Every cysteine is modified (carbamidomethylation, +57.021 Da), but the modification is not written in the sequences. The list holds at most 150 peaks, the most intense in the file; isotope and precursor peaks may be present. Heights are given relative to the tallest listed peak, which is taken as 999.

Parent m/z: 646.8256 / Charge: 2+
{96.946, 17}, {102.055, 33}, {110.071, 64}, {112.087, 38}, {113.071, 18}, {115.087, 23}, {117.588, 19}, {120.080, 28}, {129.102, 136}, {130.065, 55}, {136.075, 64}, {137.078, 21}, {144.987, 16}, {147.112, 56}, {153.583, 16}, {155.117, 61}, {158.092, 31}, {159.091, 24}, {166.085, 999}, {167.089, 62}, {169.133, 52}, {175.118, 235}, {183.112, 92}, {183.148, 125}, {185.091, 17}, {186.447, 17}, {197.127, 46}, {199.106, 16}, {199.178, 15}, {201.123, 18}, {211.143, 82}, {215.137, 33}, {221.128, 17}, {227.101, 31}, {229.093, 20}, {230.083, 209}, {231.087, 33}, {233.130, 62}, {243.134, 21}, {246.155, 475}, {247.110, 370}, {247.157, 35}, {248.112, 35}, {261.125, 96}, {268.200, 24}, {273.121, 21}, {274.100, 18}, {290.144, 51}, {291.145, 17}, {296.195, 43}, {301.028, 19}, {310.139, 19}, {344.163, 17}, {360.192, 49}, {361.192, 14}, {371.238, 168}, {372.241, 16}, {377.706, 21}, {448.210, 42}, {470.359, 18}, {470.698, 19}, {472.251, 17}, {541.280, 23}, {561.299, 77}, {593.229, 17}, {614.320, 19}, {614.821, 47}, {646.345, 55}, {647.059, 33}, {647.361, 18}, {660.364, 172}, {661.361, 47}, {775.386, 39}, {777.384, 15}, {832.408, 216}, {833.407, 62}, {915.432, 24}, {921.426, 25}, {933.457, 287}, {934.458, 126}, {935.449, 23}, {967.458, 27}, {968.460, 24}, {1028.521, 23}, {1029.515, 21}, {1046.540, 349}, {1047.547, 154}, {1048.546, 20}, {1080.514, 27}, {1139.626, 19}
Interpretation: VM(+15.99)LTGDVLSDAR (confidence 99%)
Modifications: oxidation on M2 | Formula: C53H93N15O20S | Calculated monoisotopic mass: 1291.6442 Da | Error: -5.8 ppm | Matched intensity: 51% | Protein's organism: Nitrospira moscoviensis | Order not shown by the fragments: V1-M2, S9-D10
Ion assignments: 246.155: y2; 247.110: b2; 1046.540: y10; 933.457: y9; 175.118: y1; 832.408: y8; 660.364: y6; 1047.547: y10+i; 934.458: y9+i; 261.125: int(M(+15.99)L); 183.112: b2-CH4SO; 561.299: y5; 233.130: int(M(+15.99)L-CO); 833.407: y8+i; 360.192: b3; 661.361: y6+i; 197.127: int(LT-H2O); 296.195: b3-CH4SO; 448.210: y4; 775.386: y7; 112.087: imm(R-NH3); 247.157: y2+i; 248.112: b2+i; 215.137: int(LT); 158.092: y1-NH3; 1028.521: y10-H2O; 1048.546: y10+2i; 274.100: int(TGD); 201.123: int(LS); 361.192: b3+i

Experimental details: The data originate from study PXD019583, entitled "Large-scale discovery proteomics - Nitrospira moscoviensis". The sample under study is from Nitrospira moscoviensis. Recorded for this sample: run type: fraction series; strain: M-1; genome: NZ_CP011801.1; material: cells; medium: NOB mineral salts medium with nitrite; setting: membrane bioreactor, steady state; extract: soluble protein fraction, high pH reversed-phase fractionated; fraction: high pH fraction 4. The digesting enzyme was trypsin. The data come from Q Exactive.